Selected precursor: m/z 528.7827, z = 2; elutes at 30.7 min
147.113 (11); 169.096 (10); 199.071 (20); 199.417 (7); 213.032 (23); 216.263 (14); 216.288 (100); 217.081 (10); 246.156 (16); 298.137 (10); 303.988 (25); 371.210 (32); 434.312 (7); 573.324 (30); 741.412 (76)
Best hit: ESVPAPETVK, probability 0.90
Mods: none
Molecular formula: C46H77N11O17
Intensity explained: 51%
Protein: FILIA-N KH-like domain-containing protein (si:ch73-366l1.5, A0A286YA42)
Protein positions: 239-248
Observed mass: 1055.551 Da
What each peak is: 147.113 y1 +K, 573.324 y5, 741.412 y7 +PA, 371.210 y7²⁺, 217.081 b2 +ES, 199.071 b2-H2O, 298.137 b3-H2O, 169.096 internal PA

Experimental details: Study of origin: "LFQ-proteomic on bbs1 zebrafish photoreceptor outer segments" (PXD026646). The sample under study is from Danio rerio. Recorded for this sample: material: photoreceptor outer segments (retina); genotype: bbs1 knockout; time: adult, 5 months; extract: sucrose gradient enriched outer segments. The digest was prepared with trypsin. Run on Q Exactive HF, fragmented with HCD.